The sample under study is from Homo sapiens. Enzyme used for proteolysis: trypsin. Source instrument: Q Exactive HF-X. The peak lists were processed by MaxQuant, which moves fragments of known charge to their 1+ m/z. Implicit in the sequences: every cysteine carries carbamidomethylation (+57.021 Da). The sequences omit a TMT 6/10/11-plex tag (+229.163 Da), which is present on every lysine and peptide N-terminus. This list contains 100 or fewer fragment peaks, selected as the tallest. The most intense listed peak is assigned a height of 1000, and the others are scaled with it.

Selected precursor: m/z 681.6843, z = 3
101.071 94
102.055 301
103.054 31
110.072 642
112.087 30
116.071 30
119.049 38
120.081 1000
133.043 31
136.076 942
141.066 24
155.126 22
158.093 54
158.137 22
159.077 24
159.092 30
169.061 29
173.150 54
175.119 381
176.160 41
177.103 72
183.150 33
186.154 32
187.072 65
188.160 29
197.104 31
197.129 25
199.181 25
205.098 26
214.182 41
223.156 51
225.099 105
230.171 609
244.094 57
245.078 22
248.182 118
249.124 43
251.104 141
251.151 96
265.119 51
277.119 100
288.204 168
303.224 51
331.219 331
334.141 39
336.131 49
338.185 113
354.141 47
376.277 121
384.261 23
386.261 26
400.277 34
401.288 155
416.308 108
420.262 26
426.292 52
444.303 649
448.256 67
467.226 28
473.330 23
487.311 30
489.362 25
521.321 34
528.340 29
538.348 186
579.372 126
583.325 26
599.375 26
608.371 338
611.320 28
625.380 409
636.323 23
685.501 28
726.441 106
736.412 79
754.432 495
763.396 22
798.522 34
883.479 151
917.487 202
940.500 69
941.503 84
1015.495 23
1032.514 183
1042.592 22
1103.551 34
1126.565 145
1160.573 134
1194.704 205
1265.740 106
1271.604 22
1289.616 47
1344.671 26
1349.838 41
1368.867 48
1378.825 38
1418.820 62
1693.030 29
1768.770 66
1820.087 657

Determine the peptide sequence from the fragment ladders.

At charge 3+, a precursor m/z of 681.6843 gives a neutral mass of 2042.031 Da.

y ions: C-terminus first, starting mass water plus a proton (19.018):
y1 175.119: +156.101 = R
y2 288.204: +113.085 = L/I
y3 401.288: +113.084 = L/I
y4 538.348: +137.060 = H
y5 625.380: +87.032 = S
y7 917.487: +292.107 = a gap that fits E + Y (order open)
y8 1032.514: +115.027 = D
y9 1103.551: +71.037 = A
y10 1160.573: +57.022 = G
From the final y ion to the full peptide (MH+): 882.47 = a gap, not read here

Here is the b series, read from the N-terminus and starting from a proton (1.007):
b1 331.219: +330.212 = T with the terminal +229.16
b2 444.303: +113.084 = L/I
b4 754.432: +310.129 = a gap that fits F + Y (order open)
b5 883.479: +129.047 = E
b6 940.500: +57.021 = G
b? 1126.565: +186.065 = a gap that fits W, or A + D, or E + G (order open)

Together the steps give TL[gap 310.129]EGAD[gap 292.107]SHLLR, with each open stretch written as its mass. Mass does not tell L from I, so L stands for either.

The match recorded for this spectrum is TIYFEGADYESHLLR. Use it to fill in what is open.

- YF: calculated 310.132, observed 310.129
- YE: calculated 292.106, observed 292.107
Total: 2042.031 Da calculated, 2042.031 Da from the precursor.

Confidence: secure, 99%
Ions assigned: {"175.119": "y1+", "288.204": "y2+", "401.288": "y3+", "538.348": "y4+", "625.380": "y5+", "917.487": "y7+", "1032.514": "y8+", "1103.551": "y9+", "1160.573": "y10+", "331.219": "b1+", "444.303": "b2+", "754.432": "b4+", "883.479": "b5+", "940.500": "b6+", "1126.565": "b8+", "158.093": "y1-NH3+", "384.261": "y3-NH3+", "521.321": "y4-NH3+", "1015.495": "y8-NH3+", "426.292": "b2-H2O+", "303.224": "a1+", "416.308": "a2+", "579.372": "a3+", "726.441": "a4+", "159.077": "int(EG-CO)", "169.061": "int(EG-H2O)", "187.072": "int(EG)", "197.104": "int(SH-CO)", "223.156": "int(HL-CO)", "225.099": "int(SH)", "244.094": "int(GAD)", "249.124": "int(FE-CO)", "251.151": "int(HL)", "277.119": "int(FE)", "334.141": "int(FEG)", "336.131": "int(ESH-H2O)", "338.185": "int(SHL)", "354.141": "int(ESH)", "467.226": "int(ESHL)", "102.055": "imm E", "110.072": "imm H", "112.087": "imm R-NH3", "120.081": "imm F", "136.076": "imm Y", "230.171": "whole tag"}